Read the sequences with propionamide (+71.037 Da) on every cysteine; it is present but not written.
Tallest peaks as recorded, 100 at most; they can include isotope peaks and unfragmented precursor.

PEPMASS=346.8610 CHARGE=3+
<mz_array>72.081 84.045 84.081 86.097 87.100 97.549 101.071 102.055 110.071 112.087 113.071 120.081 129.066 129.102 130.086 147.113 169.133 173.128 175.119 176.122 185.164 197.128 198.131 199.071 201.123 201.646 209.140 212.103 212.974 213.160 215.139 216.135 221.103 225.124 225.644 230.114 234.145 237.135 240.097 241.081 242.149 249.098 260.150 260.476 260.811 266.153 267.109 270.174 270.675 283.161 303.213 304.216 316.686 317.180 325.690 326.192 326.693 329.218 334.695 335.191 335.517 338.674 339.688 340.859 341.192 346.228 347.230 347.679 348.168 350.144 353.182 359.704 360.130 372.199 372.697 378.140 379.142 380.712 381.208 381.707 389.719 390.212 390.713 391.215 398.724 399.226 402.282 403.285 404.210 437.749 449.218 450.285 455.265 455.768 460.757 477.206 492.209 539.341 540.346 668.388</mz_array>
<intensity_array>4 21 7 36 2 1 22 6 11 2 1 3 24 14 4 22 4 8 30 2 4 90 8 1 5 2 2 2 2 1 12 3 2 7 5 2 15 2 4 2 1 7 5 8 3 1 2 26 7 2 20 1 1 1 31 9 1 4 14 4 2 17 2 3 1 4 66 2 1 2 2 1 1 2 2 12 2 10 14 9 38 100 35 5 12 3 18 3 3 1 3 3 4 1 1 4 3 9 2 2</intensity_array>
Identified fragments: imm V at 72.081, imm E-H2O at 84.045, imm K-NH3 at 84.081, imm L/I at 86.097, imm L/I 13C at 87.100, imm Q at 101.071, a(1) at 102.055, imm H at 110.071, imm R-NH3 at 112.087, y(1) at 175.119, y(1) 13C at 176.122, y(3)++ at 201.646, int. HV-CO at 209.140, a(2) at 215.139, b(2)-H2O at 225.124, int. HV at 237.135, int. IQ at 242.149, int. EH-H2O at 249.098, y(6)+++ at 266.153, int. EH at 267.109, y(4)++ at 270.174, y(4)++ 13C at 270.675, y(2) at 303.213, y(2) 13C at 304.216, y(5)-H2O++ at 325.690, y(5)-H2O++ 13C at 326.192, y(5)-H2O++ 13C2 at 326.693, y(5)++ at 334.695, p-H2O+++ at 340.859, p-H2O+++ 13C at 341.192, b(3)-H2O at 353.182, y(6)-H2O++ at 389.719, y(6)-NH3++ at 390.212, y(6)-NH3++ 13C at 390.713, y(6)-NH3++ 13C2 at 391.215, y(6)++ at 398.724, y(6)++ 13C at 399.226, y(3) at 402.282, y(3) 13C at 403.285, y(7)++ at 455.265, y(7)++ 13C at 455.768, y(4) at 539.341, y(4) 13C at 540.346, y(5) at 668.388
Best match: EIQEHVKR
Probability: 0.50
Could also be: ELQEHVKR, 0.50
Leucine and isoleucine cannot be told apart here.

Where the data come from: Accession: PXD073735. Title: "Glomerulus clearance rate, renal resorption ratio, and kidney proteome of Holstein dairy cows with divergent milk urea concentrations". Sample origin: Bos taurus. The sample: strain: German Holstein; material: kidney cortex and medulla; medium: total mixed ration, 15% crude protein. Proteolysis: trypsin. Acquisition was done on Q Exactive HF.